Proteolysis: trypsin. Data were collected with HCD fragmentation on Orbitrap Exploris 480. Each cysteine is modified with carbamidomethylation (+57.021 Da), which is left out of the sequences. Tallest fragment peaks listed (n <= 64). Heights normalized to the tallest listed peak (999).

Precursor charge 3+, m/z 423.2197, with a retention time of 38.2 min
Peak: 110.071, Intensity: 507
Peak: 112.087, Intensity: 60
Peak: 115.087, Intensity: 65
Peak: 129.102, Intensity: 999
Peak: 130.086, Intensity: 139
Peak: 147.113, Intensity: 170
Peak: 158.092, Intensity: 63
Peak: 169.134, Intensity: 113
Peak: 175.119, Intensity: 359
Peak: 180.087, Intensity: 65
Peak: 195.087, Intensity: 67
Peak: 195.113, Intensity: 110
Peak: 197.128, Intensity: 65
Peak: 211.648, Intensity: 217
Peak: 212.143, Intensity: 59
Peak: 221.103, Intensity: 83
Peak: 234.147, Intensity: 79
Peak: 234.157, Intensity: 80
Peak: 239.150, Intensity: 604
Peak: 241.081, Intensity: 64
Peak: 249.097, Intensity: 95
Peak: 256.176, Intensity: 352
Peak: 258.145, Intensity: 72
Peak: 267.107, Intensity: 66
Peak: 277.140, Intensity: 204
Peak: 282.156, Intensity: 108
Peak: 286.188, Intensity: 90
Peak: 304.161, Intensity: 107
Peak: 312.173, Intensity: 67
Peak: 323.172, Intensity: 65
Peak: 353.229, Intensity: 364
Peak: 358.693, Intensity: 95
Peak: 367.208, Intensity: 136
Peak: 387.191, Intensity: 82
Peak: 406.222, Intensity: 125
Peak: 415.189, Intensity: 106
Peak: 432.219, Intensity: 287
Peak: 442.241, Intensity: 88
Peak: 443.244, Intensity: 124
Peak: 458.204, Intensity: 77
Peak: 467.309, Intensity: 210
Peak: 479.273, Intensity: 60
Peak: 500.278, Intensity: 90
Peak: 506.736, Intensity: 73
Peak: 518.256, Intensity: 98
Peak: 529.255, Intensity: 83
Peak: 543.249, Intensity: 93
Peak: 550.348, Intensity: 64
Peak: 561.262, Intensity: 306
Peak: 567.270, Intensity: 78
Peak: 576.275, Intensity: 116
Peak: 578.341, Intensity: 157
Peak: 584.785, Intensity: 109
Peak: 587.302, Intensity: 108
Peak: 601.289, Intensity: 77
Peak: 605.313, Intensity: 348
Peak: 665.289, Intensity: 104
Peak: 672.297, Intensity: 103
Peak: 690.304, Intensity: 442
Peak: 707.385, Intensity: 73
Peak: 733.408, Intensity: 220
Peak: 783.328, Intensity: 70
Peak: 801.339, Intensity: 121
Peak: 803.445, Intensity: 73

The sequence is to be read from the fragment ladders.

With a charge of 3+, the precursor at m/z 423.2197 amounts to 1266.637 Da as a neutral molecule.

y ions in order from the C-terminus, measured from water plus a proton (19.018):
y1 175.119: +156.101 = R
y2 304.161: +129.042 = E
y3 432.219: +128.058 = Q
y4 561.262: +129.043 = E
y5 690.304: +129.042 = E
From the final y ion to the full peptide (MH+): 577.34 = residues not identified by this step

b-ion series, N-terminus onward, starting at 1.007 (a proton):
b2 256.176: +255.169 = possibly R + V (order not shown)
b3 353.229: +97.053 = P
b5 578.341: +225.112 = possibly P + Q (order not shown)
b6 707.385: +129.044 = E

That gives [gap 255.169]P[gap 225.112]EEQER; these steps do not settle the rest.

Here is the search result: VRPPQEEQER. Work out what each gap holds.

VR accounts for the 255.169 gap (calc. 255.170).
PQ accounts for the 225.112 gap (calc. 225.111).
Calculated mass 1266.632 Da; observed 1266.637 Da.

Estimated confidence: 0.90
What each peak is:
ion	m/z
b2-NH3	239.150
y5	690.304
b3	353.229
y1	175.119
b2	256.176
y4	561.262
y3	432.219
b5	578.341
y6-NH3	801.339
y9-NH3++	576.275
y9++	584.785
y2	304.161
y3-NH3	415.189
y5-H2O	672.297
y4-H2O	543.249
y8++	506.736
b6	707.385
int. PPQ	323.172
a5	550.348
y1-NH3	158.092
Imm-R-NH3	112.087
int. RPPQ	479.273